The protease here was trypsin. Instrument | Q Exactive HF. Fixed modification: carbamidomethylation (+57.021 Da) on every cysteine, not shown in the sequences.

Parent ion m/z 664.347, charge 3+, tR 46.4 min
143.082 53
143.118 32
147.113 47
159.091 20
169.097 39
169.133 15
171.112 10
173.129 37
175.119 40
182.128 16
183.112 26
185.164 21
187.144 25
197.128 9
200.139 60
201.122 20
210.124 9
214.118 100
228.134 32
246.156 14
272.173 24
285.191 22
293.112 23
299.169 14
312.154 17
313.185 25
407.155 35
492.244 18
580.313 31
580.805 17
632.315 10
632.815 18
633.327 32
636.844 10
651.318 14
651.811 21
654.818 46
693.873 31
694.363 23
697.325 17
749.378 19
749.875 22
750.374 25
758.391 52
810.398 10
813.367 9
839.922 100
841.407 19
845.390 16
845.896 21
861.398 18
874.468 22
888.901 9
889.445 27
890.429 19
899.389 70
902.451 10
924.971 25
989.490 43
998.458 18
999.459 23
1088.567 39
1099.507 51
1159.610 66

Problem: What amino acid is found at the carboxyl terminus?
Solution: Lysine (K).

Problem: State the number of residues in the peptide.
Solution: 18 residues long.

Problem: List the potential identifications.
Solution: AAAVYENIAVDNTRENLK
Probability: 99%

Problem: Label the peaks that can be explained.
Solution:
m/z 214.118: b3
m/z 839.922: y14^2
m/z 1159.610: y10
m/z 143.082: b2
m/z 758.391: y13^2
m/z 147.113: y1
m/z 989.490: y8
m/z 1088.567: y9
m/z 407.155: int(YEN)
m/z 693.873: y12^2
m/z 580.313: y10^2
m/z 889.445: y15^2
m/z 313.185: b4
m/z 924.971: y16^2
m/z 750.374: y13-17^2 iso1
m/z 874.468: y7
m/z 285.191: a4
m/z 749.875: y13-17^2
m/z 749.378: y13-18^2
m/z 299.169: int(NIA)
m/z 636.844: y11^2

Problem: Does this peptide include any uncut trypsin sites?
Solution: Total missed: 1 (after R14).

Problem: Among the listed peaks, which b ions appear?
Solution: b2, b3 and b4.

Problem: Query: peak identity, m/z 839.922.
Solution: mz=839.922; ion=y14^2; description=the last 14 residues (YENIAVDNTRENLK), charge 2+